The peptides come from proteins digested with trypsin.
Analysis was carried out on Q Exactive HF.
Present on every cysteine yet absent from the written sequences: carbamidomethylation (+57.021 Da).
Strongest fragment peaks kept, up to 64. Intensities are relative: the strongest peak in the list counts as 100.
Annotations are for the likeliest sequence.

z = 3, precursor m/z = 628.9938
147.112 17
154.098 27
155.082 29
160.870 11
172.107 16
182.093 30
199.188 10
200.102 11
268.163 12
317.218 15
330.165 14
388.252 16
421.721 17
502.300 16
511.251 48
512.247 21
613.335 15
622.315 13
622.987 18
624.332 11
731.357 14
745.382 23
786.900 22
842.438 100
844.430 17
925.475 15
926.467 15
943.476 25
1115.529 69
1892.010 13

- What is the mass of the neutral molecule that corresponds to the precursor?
  1883.960 Da = 3 × (m/z − 1.00728).

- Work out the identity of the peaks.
  y(1)+ +K at 147.11; y(3)+ +GI at 317.22; y(4)+ +A at 388.25; y(5)+ +N at 502.30; y(7)+ +DQ at 745.38; y(8)+ +P at 842.44; y(8)++ at 421.72; y(9)+ +T at 943.48; y(11)+ +GD at 1115.53; y(12)++ +K at 622.32; y(15)++ +TDL at 786.90; b(2)+ +QA at 200.10; y(6)-NH3+ at 613.34; b(2)-H2O+ at 182.09; b(5)-H2O+ at 511.25; b(6)-H2O+ at 624.33; a(2)+ at 172.11; prec-H2O+++ at 622.99; internal ITD at 330.17

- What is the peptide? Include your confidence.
  QAITDLKGDTPDQNAGIK [confident]